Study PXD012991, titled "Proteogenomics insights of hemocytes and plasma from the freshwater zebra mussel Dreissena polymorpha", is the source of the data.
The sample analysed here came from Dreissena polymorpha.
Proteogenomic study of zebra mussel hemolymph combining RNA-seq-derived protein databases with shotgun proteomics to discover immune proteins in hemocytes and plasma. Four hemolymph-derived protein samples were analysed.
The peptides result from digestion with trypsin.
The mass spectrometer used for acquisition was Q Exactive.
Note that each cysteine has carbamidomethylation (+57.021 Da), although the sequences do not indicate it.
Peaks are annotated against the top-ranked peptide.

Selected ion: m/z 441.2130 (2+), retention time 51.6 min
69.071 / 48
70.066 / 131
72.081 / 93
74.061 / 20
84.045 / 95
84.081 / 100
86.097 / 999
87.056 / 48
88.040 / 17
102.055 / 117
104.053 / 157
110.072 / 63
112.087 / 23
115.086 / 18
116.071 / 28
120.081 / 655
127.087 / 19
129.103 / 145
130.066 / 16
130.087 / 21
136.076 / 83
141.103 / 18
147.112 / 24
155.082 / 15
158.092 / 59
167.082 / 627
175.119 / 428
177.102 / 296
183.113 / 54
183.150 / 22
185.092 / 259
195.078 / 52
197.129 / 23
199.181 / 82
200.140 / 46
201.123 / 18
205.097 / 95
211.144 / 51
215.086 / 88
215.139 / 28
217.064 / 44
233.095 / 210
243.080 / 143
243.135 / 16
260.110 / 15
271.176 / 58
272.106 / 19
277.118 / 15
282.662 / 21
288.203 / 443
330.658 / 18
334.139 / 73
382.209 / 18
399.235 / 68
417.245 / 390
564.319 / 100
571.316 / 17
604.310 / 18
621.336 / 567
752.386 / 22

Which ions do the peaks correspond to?
  86.097 Imm-L/I
  120.081 Imm-F
  621.336 y5
  288.203 y2
  175.119 y1
  417.245 y3
  177.102 int. GF-28
  233.095 a2
  104.053 Imm-M
  243.080 b2-18
  102.055 a1
  564.319 y4
  84.045 Imm-E-18
  205.097 int. GF
  334.139 int. GFE
  399.235 y3-18
  158.092 y1-17
  271.176 y2-17
  215.139 int. EI-28
  112.087 Imm-R-17
  282.662 y4^2+
  604.310 y5-17
  243.135 int. EI
  277.118 int. FE

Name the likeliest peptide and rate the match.
EMGFEIR (confidence 99%)